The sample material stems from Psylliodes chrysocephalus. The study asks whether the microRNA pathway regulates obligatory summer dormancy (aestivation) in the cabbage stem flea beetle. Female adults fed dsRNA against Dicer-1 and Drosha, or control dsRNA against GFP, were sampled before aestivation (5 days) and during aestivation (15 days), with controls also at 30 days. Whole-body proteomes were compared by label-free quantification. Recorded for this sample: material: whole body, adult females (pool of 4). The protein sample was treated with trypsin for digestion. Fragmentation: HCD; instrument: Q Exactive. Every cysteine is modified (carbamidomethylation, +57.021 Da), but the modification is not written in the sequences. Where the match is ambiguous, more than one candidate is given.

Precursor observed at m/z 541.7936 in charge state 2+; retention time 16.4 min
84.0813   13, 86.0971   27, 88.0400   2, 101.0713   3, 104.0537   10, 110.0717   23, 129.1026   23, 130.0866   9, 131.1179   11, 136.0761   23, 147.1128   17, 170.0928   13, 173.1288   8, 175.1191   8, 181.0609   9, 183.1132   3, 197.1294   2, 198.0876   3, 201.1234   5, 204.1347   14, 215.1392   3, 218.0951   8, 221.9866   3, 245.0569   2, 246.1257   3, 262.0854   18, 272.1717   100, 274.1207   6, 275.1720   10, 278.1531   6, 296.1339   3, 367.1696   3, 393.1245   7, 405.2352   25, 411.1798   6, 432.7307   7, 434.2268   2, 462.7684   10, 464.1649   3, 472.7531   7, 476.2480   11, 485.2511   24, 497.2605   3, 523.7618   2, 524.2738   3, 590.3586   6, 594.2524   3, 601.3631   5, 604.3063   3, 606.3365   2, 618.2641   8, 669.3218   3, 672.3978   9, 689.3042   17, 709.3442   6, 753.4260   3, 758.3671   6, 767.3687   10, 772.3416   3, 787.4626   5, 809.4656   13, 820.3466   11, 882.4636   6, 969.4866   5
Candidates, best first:
* LCHANLVAGK (very high)
Modified residues: only the fixed ones
Precursor error: +2.2 ppm
Explained intensity: 38%
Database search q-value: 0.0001
From protein: PROP1-like PPR domain-containing protein (PSYICH_LOCUS3063, A0A9P0CKM2)
Residues: 1137-1146
Taxon: Psylliodes chrysocephalus
Neutral mass: 1081.573 Da
Fragment ions:
84.0813	imm. K-NH3
86.0971	imm. L/I
110.0717	imm. H
129.1026	y1-H2O
130.0866	y1-NH3
147.1128	y1
204.1347	y2
246.1257	a2
274.1207	b2
275.1720	y3
405.2352	y8++
411.1798	b3
485.2511	y9++
601.3631	y6
672.3978	y7
709.3442	b6
809.4656	y8
969.4866	y9
Further peaks fit a co-eluting peptide: KQDEVSAVYQNQSK [z=3] - y4 476.2480, y5 604.3063, b7 758.3671, y6 767.3687